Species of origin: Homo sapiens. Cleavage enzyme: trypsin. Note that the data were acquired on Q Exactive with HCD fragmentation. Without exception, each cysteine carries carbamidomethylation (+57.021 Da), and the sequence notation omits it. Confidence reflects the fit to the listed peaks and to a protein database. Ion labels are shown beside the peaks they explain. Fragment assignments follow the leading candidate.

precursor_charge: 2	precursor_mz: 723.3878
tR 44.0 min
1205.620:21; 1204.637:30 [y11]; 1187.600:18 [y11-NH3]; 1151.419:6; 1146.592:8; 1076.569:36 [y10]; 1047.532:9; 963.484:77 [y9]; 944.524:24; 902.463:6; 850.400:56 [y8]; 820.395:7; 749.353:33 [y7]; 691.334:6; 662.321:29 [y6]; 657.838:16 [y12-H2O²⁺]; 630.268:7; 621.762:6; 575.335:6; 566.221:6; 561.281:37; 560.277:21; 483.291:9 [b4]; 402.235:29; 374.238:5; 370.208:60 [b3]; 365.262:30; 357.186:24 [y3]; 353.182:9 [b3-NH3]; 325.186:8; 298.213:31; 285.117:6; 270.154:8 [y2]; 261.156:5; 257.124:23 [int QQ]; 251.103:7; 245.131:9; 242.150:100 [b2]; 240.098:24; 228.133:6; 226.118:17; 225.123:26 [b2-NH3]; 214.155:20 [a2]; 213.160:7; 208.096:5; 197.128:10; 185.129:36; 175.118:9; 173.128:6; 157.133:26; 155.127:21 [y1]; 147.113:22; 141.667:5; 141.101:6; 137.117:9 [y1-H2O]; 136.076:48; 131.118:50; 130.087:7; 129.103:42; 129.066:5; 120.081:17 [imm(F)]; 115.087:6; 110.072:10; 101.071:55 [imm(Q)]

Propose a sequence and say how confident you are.
IQQILTSTGFSDK[Label:13C(6)15N(2)]
ID confidence: 0.99
Close rivals: none found

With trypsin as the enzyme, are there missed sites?
Missed sites: 0.

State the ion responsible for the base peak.
m/z 242.150 is identified as b2, representing the first 2 residues (IQ), charge 1+.

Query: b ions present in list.
b2, b3 and b4.

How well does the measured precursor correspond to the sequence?
Against the calculated m/z of 723.3899, the error is -2.9 ppm.